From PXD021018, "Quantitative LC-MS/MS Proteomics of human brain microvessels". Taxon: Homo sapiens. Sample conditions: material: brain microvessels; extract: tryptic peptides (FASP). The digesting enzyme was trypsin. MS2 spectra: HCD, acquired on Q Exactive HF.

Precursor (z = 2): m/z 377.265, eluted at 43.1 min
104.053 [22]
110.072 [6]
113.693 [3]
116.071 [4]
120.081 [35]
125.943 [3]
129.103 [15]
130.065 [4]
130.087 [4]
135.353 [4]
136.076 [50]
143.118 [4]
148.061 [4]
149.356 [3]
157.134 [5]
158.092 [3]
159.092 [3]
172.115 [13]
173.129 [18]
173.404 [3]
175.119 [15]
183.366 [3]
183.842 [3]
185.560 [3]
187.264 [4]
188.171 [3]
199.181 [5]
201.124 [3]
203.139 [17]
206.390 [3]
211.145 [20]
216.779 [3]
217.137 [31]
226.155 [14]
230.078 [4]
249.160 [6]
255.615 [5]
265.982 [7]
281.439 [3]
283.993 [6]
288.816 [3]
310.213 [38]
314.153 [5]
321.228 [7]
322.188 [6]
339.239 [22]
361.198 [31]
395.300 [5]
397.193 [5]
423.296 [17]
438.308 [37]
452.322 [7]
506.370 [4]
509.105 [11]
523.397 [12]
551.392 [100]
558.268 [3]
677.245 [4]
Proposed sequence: KPLVIIA (70%)
Neutral mass: 752.515 Da
Peak assignments: 203.139 is y2, 226.155 is b2, 339.239 is b3, 438.308 is b4, 551.392 is b5, 321.228 is b3-H2O, 211.145 is b4-NH3^2+, 523.397 is a5, 310.213 is PLV internal, 423.296 is PLVI internal